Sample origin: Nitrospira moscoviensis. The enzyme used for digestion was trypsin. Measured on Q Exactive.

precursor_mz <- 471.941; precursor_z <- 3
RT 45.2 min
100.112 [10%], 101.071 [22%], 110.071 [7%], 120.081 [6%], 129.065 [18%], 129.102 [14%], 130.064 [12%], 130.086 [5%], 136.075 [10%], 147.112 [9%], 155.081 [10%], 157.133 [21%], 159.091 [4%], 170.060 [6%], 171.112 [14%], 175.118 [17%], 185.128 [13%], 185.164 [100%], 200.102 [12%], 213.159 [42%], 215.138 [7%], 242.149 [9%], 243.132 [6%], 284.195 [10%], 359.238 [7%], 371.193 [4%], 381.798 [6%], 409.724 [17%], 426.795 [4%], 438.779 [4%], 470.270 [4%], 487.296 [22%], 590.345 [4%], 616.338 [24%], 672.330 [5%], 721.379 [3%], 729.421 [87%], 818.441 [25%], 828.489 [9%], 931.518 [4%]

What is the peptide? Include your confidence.
#1 GAAIVALPMKDTVK, probability 99%

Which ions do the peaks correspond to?
101.071 = a2, 129.065 = b2, 129.102 = y1-H2O, 130.086 = y1-NH3, 147.112 = y1, 200.102 = b3, 409.724 = y7++, 590.345 = y5, 721.379 = y6, 818.441 = y7, 931.518 = y8

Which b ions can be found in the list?
b2 and b3.

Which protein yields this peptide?
2-C-methyl-D-erythritol 4-phosphate cytidylyltransferase (ispD, A0A0K2GGX3), residues 113 to 126.

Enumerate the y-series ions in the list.
y1, y5, y6, y7 and y8.